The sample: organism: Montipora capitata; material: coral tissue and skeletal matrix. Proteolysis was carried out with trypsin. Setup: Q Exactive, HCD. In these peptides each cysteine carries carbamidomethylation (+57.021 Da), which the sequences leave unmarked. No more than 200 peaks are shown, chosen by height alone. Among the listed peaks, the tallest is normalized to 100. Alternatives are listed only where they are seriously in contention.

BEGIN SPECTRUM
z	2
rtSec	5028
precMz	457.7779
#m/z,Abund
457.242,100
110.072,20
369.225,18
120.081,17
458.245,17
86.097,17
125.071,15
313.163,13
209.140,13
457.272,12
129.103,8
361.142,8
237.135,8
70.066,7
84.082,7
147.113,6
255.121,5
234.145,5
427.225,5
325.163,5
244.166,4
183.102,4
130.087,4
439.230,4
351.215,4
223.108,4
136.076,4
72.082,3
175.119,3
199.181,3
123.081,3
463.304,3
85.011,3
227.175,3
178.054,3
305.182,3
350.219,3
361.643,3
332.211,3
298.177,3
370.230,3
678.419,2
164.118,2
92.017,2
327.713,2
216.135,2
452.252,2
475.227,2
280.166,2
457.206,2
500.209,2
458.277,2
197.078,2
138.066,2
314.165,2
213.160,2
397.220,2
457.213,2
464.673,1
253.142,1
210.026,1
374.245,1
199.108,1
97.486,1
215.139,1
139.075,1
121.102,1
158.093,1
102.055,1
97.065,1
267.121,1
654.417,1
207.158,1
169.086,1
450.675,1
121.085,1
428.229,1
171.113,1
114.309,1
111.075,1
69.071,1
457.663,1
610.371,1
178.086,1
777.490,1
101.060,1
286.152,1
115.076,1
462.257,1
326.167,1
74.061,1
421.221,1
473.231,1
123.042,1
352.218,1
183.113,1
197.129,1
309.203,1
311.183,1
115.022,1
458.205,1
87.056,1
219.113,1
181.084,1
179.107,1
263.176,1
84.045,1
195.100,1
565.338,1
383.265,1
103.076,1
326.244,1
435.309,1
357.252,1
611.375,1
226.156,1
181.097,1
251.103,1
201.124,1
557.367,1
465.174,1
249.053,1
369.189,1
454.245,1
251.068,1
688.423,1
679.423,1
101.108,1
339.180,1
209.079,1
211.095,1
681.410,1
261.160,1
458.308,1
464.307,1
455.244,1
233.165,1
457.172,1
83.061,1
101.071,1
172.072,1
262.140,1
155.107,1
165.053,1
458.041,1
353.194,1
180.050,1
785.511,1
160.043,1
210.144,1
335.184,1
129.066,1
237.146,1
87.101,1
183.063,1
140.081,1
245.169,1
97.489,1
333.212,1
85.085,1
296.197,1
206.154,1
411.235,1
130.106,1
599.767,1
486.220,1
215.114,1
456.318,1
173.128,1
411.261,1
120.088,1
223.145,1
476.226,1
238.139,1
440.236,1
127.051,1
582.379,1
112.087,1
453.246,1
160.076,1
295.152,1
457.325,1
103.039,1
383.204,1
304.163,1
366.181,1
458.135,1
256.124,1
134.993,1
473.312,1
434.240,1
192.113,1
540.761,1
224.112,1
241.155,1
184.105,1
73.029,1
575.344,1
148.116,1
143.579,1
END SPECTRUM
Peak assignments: 110.072 = imm(H); 120.081 = imm(F); 86.097 = imm(L/I); 209.140 = a2; 129.103 = y1-H2O; 237.135 = b2; 84.082 = imm(K-NH3); 147.113 = y1; 234.145 = y2; 130.087 = y1-NH3; 72.082 = imm(V); 463.304 = b4; 305.182 = y3; 350.219 = b3; 332.211 = b3-H2O; 678.419 = y6; 216.135 = y2-H2O; 452.252 = y4; 374.245 = internal LLF; 121.085 = imm(F) iso1; 111.075 = imm(H) iso1; 610.371 = b5; 777.490 = y7; 565.338 = y5; 326.244 = internal VLL; 435.309 = a4; 611.375 = b5 iso1; 679.423 = y6 iso1; 101.108 = imm(K); 681.410 = b6; 464.307 = b4 iso1; 210.144 = a2 iso1; 87.101 = imm(L/I) iso1; 333.212 = b3-H2O iso1; 85.085 = imm(K-NH3) iso1; 130.106 = y1-H2O iso1; 238.139 = b2 iso1; 582.379 = a5; 473.312 = internal VLLF; 434.240 = y4-H2O; 148.116 = y1 iso1
Proposed peptides:
  HVLLFASK (prob. 0.99)
PTMs: none
Calculated mass: 913.5385 Da
Mass error: +3.0 ppm
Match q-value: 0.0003
Measured neutral mass: 913.541 Da